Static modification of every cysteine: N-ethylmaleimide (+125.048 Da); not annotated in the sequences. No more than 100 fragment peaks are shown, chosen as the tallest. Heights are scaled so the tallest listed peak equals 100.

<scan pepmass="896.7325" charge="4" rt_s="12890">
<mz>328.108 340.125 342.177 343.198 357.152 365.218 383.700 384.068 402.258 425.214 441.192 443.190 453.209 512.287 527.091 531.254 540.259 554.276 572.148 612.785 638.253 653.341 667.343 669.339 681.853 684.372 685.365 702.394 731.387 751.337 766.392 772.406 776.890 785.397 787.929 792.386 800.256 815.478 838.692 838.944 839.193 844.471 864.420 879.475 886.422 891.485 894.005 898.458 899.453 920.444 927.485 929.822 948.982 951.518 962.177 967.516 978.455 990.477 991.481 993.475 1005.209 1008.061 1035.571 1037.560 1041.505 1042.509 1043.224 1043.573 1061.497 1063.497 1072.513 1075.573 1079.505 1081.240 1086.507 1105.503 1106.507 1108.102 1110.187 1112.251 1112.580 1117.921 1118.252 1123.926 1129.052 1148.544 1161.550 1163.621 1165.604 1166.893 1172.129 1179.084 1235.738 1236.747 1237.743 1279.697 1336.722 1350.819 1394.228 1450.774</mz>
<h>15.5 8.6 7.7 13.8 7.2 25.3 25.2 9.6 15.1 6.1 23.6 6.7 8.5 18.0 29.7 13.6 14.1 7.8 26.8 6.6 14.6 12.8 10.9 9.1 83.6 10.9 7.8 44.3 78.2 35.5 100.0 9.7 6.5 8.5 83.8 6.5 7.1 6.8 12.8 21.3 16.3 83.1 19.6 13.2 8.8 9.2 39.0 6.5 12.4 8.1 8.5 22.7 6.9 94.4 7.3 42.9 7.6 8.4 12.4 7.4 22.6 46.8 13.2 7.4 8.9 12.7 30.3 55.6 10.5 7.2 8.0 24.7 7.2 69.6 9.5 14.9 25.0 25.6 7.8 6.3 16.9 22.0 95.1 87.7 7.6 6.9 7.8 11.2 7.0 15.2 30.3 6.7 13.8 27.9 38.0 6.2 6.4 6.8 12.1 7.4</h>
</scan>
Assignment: TIQNNLLDNSKQEAIDVLLVGSTLSSELADRAR, probability 99%
Chemical formula: C151H259N45O55
Mass error: +4.3 ppm
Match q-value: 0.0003
Protein match: phosphoinositide 5-phosphatase (Synj, Q5U0V7)
Species: Drosophila melanogaster
Neutral mass: 3582.901 Da
Peak annotations:
y_3	402.258
y_12++	653.341
y_13++	681.853
y_14++	731.387
y_15++	787.929
y_16++	844.471
y_17++	894.005
y_18++	951.518
y_19++	1008.061
y_20++	1043.573
y_21++	1108.102
y_22++	1172.129
y_24++	1279.697
y_25++	1336.722
y_25+++	891.485
y_26++	1394.228
y_26+++	929.822
y_27++	1450.774
y_27+++	967.516
y_28+++	1005.209
y_29+++	1043.224
y_30+++	1081.240
y_31+++	1123.926
b_3	343.198
b_6	684.372
b_14++	785.397
b_16++	899.453
b_17++	948.982
y_22-NH3++	1163.621
b_6-NH3	667.343
b_14-NH3++	776.890
internal NNL	342.177
internal QNN	357.152

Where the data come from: Sample: Drosophila melanogaster. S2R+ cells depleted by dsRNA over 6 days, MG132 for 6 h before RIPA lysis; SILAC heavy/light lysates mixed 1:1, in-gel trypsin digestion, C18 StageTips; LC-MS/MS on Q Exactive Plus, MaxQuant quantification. Experimental condition: strain: S2R+; material: cells; genotype: control knockdown (lacZ dsRNA). The sample was digested using trypsin. Acquisition: HCD on Q Exactive Plus.